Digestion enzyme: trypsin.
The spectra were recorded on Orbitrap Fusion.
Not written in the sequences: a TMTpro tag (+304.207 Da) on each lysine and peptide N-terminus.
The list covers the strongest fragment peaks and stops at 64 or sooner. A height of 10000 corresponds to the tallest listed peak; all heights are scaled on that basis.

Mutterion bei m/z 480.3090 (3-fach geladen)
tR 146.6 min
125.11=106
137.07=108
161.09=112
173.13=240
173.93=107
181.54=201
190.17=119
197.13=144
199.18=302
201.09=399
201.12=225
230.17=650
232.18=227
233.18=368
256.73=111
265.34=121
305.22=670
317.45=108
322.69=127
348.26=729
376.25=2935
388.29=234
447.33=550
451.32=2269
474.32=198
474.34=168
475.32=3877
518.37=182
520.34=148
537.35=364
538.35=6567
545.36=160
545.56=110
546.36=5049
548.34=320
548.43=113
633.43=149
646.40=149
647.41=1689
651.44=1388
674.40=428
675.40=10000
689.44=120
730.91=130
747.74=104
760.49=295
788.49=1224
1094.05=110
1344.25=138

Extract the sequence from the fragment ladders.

A precursor at m/z 480.3090 with charge 3+ means a neutral mass of 1437.905 Da.

y ions in order from the C-terminus, measured from water plus a proton (19.018):
y1 451.32: +432.30 = K(+304.21)
y2 538.35: +87.03 = S
y3 651.44: +113.09 = L/I
What remains between the final y ion and the whole peptide (MH+)? 787.47 = a gap of unknown composition

Take a proton (1.007) as the start and read the b series from the N-terminus:
b1 376.25: +375.24 = A with the terminal +304.21
b2 475.32: +99.07 = V
b3 546.36: +71.04 = A
b4 675.40: +129.04 = E
b5 788.49: +113.09 = L/I
Step from the last b ion to MH+ less water: 632.41 = a gap of unknown composition

The matched sequence, AVAEILSK, has a theoretical mass of 1437.905 Da. Caveat: nothing in these steps tells L from I.

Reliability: 99%
Fragment ions:
173.13 → int(LS-CO)
201.09 → int(AE)
201.12 → int(LS)
305.22 → whole tag
348.26 → a_1+
376.25 → b_1+
447.33 → a_2+
451.32 → y_1+
475.32 → b_2+
518.37 → a_3+
520.34 → y_2-H2O+
538.35 → y_2+
546.36 → b_3+
633.43 → y_3-H2O+
647.41 → a_4+
651.44 → y_3+
675.40 → b_4+
760.49 → a_5+
788.49 → b_5+